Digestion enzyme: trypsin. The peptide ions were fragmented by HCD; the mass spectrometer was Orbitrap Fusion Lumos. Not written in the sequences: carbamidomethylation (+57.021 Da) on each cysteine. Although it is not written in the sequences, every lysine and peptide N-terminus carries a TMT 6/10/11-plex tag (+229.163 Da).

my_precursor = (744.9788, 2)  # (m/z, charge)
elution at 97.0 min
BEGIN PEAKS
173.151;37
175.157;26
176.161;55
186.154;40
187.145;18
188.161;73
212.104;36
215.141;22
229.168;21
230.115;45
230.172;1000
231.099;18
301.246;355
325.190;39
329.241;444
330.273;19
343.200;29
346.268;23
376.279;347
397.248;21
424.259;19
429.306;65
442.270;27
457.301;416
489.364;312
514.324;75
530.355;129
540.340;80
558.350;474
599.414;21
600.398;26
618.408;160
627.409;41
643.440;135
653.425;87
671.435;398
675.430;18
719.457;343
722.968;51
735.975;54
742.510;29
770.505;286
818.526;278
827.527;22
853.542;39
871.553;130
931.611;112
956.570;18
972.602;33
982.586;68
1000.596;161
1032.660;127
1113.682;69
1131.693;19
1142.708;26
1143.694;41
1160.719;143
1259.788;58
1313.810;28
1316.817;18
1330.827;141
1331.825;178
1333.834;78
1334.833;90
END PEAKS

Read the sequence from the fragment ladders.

Precursor m/z = 744.9788, charge = 2+, neutral mass = 1487.943 Da.

Reading from the C-terminal end, the y series starts at water plus a proton (19.018):
y1 376.279: +357.261 = K(+229.16)
y2 489.364: +113.085 = L/I
y3 618.408: +129.044 = E
y4 719.457: +101.049 = T
y5 818.526: +99.069 = V
y6 931.611: +113.085 = L/I
y7 1032.660: +101.049 = T
y8 1160.719: +128.059 = Q
Spacing between the final y ion and MH+: 328.23 = V with the terminal +229.16

b series, reading in from the N-terminus, initial value a proton (1.007):
b1 329.241: +328.234 = V with the terminal +229.16
b2 457.301: +128.060 = Q
b3 558.350: +101.049 = T
b4 671.435: +113.085 = L/I
b5 770.505: +99.070 = V
b6 871.553: +101.048 = T
b7 1000.596: +129.043 = E
b8 1113.682: +113.086 = L/I
Difference between MH+ less water and the last b ion: 357.26 = K(+229.16)

Matched to VQTIVTELK, 1487.933 Da calc. The masses do not tell L from I, so that choice is not read from the ladders.

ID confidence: very strong
Peak labels:
187.15,internal TI-CO
212.10,internal QT-H2O
215.14,internal TI
230.12,internal QT
230.17,cleaved tag
231.10,internal TE
301.25,a1
325.19,internal QTI-H2O
329.24,b1
343.20,internal QTI
376.28,y1
429.31,a2
442.27,internal QTIV
457.30,b2
489.36,y2
530.36,a3
540.34,b3-H2O
558.35,b3
600.40,y3-H2O
618.41,y3
643.44,a4
653.43,b4-H2O
671.44,b4
719.46,y4
735.98,precursor-H2O^2+
742.51,a5
770.51,b5
818.53,y5
853.54,b6-H2O
871.55,b6
931.61,y6
972.60,a7
982.59,b7-H2O
1000.60,b7
1032.66,y7
1113.68,b8
1142.71,y8-H2O
1143.69,y8-NH3
1160.72,y8